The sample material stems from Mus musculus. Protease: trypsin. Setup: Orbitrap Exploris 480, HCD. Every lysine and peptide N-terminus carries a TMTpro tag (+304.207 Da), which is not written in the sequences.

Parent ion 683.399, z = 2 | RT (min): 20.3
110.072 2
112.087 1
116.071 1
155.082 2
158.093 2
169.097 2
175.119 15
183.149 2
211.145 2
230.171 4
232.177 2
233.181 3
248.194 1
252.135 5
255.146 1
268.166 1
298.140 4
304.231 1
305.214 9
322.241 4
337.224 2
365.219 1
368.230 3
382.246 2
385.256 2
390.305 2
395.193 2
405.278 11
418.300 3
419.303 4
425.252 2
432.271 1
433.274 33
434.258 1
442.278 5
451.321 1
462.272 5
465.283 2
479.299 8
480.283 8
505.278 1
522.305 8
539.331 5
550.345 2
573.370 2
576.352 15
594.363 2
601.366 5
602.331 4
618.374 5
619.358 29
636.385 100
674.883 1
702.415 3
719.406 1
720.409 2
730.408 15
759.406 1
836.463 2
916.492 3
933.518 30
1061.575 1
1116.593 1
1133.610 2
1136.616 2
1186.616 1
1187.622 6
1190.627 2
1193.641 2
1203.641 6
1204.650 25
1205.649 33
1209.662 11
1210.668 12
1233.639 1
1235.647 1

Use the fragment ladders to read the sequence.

The 2+ precursor ion, m/z 683.399, has neutral mass 1364.783 Da.

y series, C-terminal end first, starting from the mass of water plus a proton (19.018):
y1 175.119: +156.101 = R
y3 385.256: +210.137 = possibly L/I + P (order not shown)
y4 442.278: +57.022 = G
y5 539.331: +97.053 = P
y6 636.385: +97.054 = P
y8 836.463: +200.078 = possibly A + E, or C + P (order not shown)
y9 933.518: +97.055 = P
From the last y ion to the intact peptide (MH+): 432.27 = Q with the terminal +304.21

b ions read from the N-terminal end; the starting point is a proton (1.007):
b1 433.274: +432.267 = Q with the terminal +304.21
b3 601.366: +168.092 = possibly A + P (order not shown)
b4 730.408: +129.042 = E

Across the two ladders, b 601.366 to the complement of y 836.463: 71.03 = A

That gives QPAEPPG[gap 210.137]R; these steps do not settle the rest.

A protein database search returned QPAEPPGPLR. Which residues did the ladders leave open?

PL weighs 210.137, for the gap of 210.137.
Peptide mass: 1364.774 Da (calculated).

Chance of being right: 0.99
Interpreted peaks: 636.385 y6, 433.274 b1, 933.518 y9, 619.358 y6-NH3, 730.408 b4, 175.119 y1, 405.278 a1, 305.214 tag ion, 522.305 y5-NH3, 601.366 b3, 539.331 y5, 462.272 int PPGPL, 252.135 int PPG, 442.278 y4, 298.140 int PAE, 702.415 a4, 368.230 y3-NH3, 916.492 y9-NH3, 385.256 y3, 155.082 int PG, 158.093 y1-NH3, 425.252 y4-NH3, 169.097 int PA, 573.370 a3, 211.145 int PL, 395.193 int PAEP, 183.149 int PL-CO, 836.463 y8, 365.219 int PGPL, 268.166 int GPL, 674.883 prec-NH3 2+, 112.087 R-NH3 immonium